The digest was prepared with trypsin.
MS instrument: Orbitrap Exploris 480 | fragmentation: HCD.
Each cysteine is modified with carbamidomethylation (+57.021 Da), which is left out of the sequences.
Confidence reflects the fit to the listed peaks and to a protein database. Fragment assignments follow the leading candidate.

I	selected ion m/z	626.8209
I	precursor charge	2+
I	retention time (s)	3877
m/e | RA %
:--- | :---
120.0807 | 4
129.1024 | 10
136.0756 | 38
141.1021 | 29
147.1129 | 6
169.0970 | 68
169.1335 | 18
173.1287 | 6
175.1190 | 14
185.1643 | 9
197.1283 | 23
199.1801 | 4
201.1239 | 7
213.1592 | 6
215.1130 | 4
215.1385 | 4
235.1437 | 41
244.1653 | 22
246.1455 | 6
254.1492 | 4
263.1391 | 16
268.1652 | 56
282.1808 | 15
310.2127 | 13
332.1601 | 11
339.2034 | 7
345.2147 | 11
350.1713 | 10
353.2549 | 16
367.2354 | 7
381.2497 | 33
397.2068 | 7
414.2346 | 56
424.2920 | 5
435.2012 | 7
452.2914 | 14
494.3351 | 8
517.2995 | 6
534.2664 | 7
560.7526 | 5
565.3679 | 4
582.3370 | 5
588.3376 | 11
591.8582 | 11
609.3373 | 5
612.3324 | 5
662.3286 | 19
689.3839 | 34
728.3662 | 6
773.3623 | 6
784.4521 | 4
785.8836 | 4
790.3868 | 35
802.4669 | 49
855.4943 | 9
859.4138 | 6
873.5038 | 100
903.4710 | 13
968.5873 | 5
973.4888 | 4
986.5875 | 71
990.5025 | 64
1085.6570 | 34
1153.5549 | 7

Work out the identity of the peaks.
y1 = 175.1190, y3 = 435.2012, y4 = 534.2664, y5 = 662.3286, y6 = 790.3868, y7 = 903.4710, y8 = 990.5025, b2 = 263.1391, b3 = 350.1713, y6-NH3 = 773.3623, b3-H2O = 332.1601, a2 = 235.1437, Imm-Y = 136.0756

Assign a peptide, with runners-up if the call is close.
VYSIQQVMER, probability 99%

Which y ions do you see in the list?
y1, y3, y4, y5, y6, y7 and y8.

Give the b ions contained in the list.
b2 and b3.